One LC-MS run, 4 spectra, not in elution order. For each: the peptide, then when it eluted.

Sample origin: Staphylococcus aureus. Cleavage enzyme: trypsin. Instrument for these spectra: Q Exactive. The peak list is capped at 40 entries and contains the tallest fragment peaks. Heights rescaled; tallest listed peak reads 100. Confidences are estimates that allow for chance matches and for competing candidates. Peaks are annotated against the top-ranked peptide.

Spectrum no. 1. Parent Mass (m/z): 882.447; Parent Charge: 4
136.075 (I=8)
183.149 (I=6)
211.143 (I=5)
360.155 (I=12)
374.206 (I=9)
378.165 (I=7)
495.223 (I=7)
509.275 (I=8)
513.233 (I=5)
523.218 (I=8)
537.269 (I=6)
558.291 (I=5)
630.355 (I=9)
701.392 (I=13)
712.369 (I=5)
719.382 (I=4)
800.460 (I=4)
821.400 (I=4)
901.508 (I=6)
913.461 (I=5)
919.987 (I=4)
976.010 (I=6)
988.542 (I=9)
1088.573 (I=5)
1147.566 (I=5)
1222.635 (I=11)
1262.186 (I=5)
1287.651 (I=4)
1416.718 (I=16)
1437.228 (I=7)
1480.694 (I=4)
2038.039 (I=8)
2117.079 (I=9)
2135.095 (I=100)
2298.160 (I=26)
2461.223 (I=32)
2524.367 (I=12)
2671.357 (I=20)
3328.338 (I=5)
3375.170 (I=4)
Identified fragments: y(6) = 630.355; y(7) +A = 701.392; y(8) +V = 800.460; y(9) +T = 901.508; y(10) +S = 988.542; y(12) +AY = 1222.635; y(14) +GH = 1416.718; y(19)++ = 976.010; y(20) +S = 2038.039; y(21) +P = 2135.095; y(21)+++ = 712.369; y(22) +Y = 2298.160; y(23) +Y = 2461.223; y(24)++ +I = 1287.651; y(25) +P = 2671.357; y(27)++ +TT = 1437.228; b(3) +ETF = 378.165; y(21)-H2O = 2117.079; b(3)-H2O = 360.155; b(4)-H2O = 523.218; int. PI-CO = 183.149; int. PI = 211.143; int. PIY = 374.206; int. PIYY = 537.269; immonium Y = 136.075
Suggested sequence: ETFYITTPIYYPSGNLHIGHAYSTVAGDVIAR
Confidence in the match: 99%
Recorded at 68.5 min

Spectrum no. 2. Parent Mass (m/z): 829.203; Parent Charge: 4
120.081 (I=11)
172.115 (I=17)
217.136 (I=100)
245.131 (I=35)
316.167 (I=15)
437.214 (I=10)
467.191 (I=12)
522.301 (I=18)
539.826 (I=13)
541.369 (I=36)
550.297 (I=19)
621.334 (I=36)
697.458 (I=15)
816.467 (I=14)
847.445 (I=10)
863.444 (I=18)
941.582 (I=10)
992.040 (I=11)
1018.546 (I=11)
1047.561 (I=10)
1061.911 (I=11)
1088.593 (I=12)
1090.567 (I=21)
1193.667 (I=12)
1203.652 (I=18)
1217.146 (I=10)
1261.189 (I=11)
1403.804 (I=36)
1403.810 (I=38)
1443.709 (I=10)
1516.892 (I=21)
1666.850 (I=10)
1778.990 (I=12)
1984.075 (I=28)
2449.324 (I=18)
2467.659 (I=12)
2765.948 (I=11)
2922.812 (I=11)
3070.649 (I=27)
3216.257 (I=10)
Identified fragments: y(5) = 541.369; y(7) +GV = 697.458; y(9) +LM = 941.582; y(10)++ +H = 539.826; y(11) +D = 1193.667; y(13) +PI = 1403.810; y(14) +I = 1516.892; y(15)++ +D = 816.467; y(16) +F = 1778.990; y(18)++ +GF = 992.040; y(22) = 2449.324; b(2) +MI = 245.131; b(3) +A = 316.167; b(10) = 1090.567; b(11) +I = 1203.652; y(19)-NH3++ = 1047.561; b(8)-H2O = 847.445; a(2) = 217.136; int. DLHA = 437.214; int. GFFD = 467.191; immonium F = 120.081
Suggested sequence: MIALDLHAPQIQGFFDIPIDHLMGVPILAK
Confidence in the match: 99%
Recorded at 98.5 min

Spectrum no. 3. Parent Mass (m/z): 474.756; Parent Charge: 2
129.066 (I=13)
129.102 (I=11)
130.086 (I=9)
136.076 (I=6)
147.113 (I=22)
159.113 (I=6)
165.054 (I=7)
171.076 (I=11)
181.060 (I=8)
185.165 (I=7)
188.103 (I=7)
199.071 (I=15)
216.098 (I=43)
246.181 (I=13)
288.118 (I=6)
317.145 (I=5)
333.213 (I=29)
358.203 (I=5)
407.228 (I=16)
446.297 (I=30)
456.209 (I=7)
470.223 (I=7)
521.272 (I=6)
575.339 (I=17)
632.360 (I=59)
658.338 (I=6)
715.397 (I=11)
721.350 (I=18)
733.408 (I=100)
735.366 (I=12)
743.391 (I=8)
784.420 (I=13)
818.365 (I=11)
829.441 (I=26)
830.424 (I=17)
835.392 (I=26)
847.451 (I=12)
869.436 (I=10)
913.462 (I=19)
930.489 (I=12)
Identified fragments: y(1) +K = 147.113; y(2) +V = 246.181; y(3) +S = 333.213; y(4) +L = 446.297; y(5) +E = 575.339; y(6) +G = 632.360; y(7) +T = 733.408; y(8) +N = 847.451; b(2) +TN = 216.098; b(3) +T = 317.145; y(1)-H2O = 129.102; y(1)-NH3 = 130.086; y(7)-H2O = 715.397; y(7)-H2O++ = 358.203; y(8)-H2O = 829.441; y(8)-NH3 = 830.424; b(2)-NH3 = 199.071; a(2) = 188.103; int. TGE = 288.118
Suggested sequence: TNTGELSVK
Confidence in the match: 90%
Recorded at 21.1 min

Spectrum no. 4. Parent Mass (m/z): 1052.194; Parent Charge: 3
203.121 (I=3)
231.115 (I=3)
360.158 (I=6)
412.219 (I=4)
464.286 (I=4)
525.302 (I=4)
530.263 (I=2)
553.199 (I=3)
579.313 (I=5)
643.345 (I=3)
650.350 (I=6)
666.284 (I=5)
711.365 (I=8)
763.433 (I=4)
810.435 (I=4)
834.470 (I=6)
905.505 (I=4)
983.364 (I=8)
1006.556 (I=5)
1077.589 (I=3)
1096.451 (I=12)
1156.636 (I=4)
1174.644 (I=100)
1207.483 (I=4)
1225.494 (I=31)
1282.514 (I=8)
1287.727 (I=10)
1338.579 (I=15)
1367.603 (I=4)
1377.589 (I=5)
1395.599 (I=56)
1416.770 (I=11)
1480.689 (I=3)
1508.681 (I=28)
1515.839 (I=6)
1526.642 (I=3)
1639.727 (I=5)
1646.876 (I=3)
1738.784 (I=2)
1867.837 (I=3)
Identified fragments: y(4) = 464.286; y(5) +D = 579.313; y(6) +A = 650.350; y(7) +L = 763.433; y(8) +A = 834.470; y(9) +A = 905.505; y(10) +T = 1006.556; y(11) +A = 1077.589; y(12) +P = 1174.644; y(13) +I = 1287.727; y(14) +E = 1416.770; y(15) +V = 1515.839; y(16) +M = 1646.876; b(5) = 553.199; b(6) +I = 666.284; b(9) +SDD = 983.364; b(10) +I = 1096.451; b(11) +E = 1225.494; b(12) +L = 1338.579; b(13) +G = 1395.599; b(14) +I = 1508.681; b(15) +M = 1639.727; b(16) +V = 1738.784; b(17) +E = 1867.837; y(12)-H2O = 1156.636; b(11)-H2O = 1207.483; b(13)-H2O = 1377.589; a(13) = 1367.603; a(14) = 1480.689; int. MV-CO = 203.121; int. MV = 231.115; int. MVE = 360.158; int. PATAA = 412.219; int. PATAAL = 525.302
Suggested sequence: NEGHDISDDIELGIMVEIPATAALADVFAK
Confidence in the match: 99%
Recorded at 100.4 min